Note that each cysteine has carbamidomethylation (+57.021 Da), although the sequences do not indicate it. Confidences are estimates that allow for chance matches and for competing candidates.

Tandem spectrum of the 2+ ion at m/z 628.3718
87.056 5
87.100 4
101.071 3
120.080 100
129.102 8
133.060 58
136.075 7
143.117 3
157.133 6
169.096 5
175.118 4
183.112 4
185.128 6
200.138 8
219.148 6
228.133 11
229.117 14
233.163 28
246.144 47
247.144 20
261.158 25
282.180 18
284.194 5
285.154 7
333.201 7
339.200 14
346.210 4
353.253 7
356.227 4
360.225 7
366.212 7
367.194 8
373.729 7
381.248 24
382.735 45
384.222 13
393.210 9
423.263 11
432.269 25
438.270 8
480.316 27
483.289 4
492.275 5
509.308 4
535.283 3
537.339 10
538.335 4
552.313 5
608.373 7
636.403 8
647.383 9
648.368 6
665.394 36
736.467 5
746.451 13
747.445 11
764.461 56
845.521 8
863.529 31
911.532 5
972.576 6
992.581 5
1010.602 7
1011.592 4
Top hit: QVGVPALVVFLN (0.99)
Modifications: none | Formula: C60H98N14O15 | Monoisotopic mass: 1254.7336 Da | Intensity explained: 76% | Bond coverage: 9 of 11 | Precursor neutral mass: 1254.729 Da | Termini: one end was not made by the enzyme | Residues the ladder does not order: Q1-V2, P5-A6
Fragment annotation: {"133.060": "y1", "246.144": "y2", "393.210": "y3", "492.275": "y4", "228.133": "b2", "285.154": "b3", "384.222": "b4", "552.313": "b6", "665.394": "b7", "764.461": "b8", "863.529": "b9", "1010.602": "b10", "229.117": "y2-17", "1011.592": "y10-17", "366.212": "b4-18", "367.194": "b4-17", "535.283": "b6-17", "647.383": "b7-18", "648.368": "b7-17", "746.451": "b8-18", "845.521": "b9-18", "992.581": "b10-18", "101.071": "a1", "200.138": "a2", "356.227": "a4", "736.467": "a8", "157.133": "int AL-28", "169.096": "int PA", "185.128": "int AL", "219.148": "int VF-28", "233.163": "int FL-28", "247.144": "int VF", "261.158": "int FL", "282.180": "int PAL", "284.194": "int ALV", "346.210": "int VVF", "360.225": "int VFL", "381.248": "int VPAL", "480.316": "int PALVV", "87.056": "immonium N", "120.080": "immonium F"}

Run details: Proteins were digested with trypsin. The fragmentation method was HCD, and the measurements were made on Q Exactive.